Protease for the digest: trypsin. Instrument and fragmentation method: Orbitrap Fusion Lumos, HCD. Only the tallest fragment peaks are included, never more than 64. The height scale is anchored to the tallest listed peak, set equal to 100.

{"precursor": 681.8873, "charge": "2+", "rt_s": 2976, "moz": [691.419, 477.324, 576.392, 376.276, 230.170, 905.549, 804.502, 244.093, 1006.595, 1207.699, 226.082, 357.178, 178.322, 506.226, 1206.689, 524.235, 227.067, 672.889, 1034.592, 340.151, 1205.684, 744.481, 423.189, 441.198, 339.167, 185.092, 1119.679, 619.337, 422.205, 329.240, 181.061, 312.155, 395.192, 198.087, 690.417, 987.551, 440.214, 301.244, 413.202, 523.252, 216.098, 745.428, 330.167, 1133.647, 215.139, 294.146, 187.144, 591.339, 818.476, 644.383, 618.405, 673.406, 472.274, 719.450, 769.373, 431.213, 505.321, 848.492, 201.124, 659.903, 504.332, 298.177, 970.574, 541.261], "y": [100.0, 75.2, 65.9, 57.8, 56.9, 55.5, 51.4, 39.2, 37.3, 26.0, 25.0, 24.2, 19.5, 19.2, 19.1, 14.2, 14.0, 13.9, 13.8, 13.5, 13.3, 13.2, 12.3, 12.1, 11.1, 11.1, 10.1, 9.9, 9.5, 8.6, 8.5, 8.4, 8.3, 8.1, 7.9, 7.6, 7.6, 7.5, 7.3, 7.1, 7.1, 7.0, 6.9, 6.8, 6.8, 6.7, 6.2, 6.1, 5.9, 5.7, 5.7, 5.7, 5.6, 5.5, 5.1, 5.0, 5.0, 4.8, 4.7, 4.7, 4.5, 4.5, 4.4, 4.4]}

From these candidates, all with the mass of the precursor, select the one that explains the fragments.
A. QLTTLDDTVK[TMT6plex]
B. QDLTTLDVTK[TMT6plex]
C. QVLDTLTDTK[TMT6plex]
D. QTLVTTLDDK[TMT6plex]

B
Tally of matched b and y ions: 3 for A, 10 for B, 2 for C and 2 for D.

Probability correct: 99%
Fragment ions:
376.276: y_1
477.324: y_2
576.392: y_3
691.419: y_4
804.502: y_5
905.549: y_6
1006.595: y_7
1119.679: y_8
244.093: b_2
357.178: b_3
673.406: y_4-18
226.082: b_2-18
227.067: b_2-17
339.167: b_3-18
340.151: b_3-17
440.214: b_4-18
441.198: b_4-17
541.261: b_5-18
769.373: b_7-18
216.098: a_2
672.889: precursor-18^2+
187.144: internal LT-28
201.124: internal VT
215.139: internal LT
312.155: internal DLT-18
330.167: internal DLT
431.213: internal DLTT
230.170: tag ion